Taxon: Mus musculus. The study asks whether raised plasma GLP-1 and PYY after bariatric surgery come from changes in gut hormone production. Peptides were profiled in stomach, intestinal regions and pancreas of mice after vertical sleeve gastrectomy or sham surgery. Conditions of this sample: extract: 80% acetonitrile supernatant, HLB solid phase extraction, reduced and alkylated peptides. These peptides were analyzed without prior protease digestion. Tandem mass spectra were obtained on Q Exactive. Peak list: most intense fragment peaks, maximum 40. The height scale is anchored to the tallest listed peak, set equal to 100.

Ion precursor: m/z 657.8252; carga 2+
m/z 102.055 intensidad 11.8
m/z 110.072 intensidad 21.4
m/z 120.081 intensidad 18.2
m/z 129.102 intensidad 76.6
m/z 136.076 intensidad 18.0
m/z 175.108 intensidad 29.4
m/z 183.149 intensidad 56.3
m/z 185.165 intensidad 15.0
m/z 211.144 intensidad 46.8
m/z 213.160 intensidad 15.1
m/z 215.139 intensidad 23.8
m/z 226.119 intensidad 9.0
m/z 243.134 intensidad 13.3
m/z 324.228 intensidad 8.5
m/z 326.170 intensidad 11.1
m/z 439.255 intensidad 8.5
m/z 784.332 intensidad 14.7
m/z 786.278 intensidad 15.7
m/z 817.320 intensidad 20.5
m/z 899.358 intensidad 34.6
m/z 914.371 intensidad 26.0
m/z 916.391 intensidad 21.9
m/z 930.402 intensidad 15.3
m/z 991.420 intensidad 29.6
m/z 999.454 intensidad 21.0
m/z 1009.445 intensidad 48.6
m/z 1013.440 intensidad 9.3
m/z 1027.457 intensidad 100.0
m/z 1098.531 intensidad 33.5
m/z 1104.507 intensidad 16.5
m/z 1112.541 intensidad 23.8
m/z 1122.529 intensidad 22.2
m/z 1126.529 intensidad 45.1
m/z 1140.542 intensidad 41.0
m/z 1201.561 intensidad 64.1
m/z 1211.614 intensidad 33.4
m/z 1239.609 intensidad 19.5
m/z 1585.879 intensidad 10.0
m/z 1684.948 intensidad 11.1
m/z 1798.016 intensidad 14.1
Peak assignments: {"175.108": "y2 +VG", "991.420": "y9", "1104.507": "y10 +L", "1201.561": "y11 +P", "211.144": "b2 +LP", "324.228": "b3 +L", "439.255": "b4 +D", "784.332": "b7 +DDD", "899.358": "b8 +D", "1027.457": "b9 +K", "1140.542": "b10 +I", "1239.609": "b11 +V", "1009.445": "b9-H2O", "1122.529": "b10-H2O", "183.149": "a2", "1112.541": "a10", "1211.614": "a11", "185.165": "internal IV-CO", "213.160": "internal IV", "326.170": "internal PLD"}
Peptide call: LPLDDDDDKIVG (confidence 99%)
Modifications: none
Formula: C56H91N13O23
Mass error: +0.6 ppm
Share of listed intensity explained: 59%
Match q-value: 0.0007
Source protein: trypsin (Prss3b, Q9CPN9)
Protein's organism: Mus musculus